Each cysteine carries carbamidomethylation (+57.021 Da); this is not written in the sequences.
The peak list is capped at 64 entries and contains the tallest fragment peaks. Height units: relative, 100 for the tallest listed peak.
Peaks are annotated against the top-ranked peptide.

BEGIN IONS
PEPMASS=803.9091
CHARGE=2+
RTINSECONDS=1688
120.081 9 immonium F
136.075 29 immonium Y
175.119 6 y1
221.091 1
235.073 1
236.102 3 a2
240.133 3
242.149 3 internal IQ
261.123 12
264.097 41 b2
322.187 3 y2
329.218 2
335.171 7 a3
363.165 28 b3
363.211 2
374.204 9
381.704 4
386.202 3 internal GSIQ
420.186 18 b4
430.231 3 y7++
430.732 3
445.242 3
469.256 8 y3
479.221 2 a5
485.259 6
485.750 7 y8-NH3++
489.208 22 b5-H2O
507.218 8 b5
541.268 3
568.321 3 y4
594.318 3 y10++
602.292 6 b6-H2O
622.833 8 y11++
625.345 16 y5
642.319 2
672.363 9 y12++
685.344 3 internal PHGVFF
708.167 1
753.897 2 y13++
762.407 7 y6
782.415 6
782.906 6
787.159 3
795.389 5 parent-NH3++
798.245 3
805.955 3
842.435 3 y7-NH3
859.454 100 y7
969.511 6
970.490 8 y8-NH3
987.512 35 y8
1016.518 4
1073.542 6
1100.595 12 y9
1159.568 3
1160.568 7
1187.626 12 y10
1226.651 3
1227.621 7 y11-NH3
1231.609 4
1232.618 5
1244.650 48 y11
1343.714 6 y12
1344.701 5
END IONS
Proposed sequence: [Carbamyl]-GYVGSIQPHGVFFR
Confidence: 99%
PTMs: carbamylation on the N-terminus
Chemical formula: C75H107N21O19
Theoretical neutral mass: 1605.8052 Da
Bond coverage: 13 of 13
Species: Homo sapiens
Precursor neutral mass: 1605.804 Da

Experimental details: Species: Homo sapiens. Experimental condition: run type: fraction series; strain: HEK293; material: cells; fraction: 21. Proteins were subjected to digestion with trypsin. The data were collected using HCD fragmentation.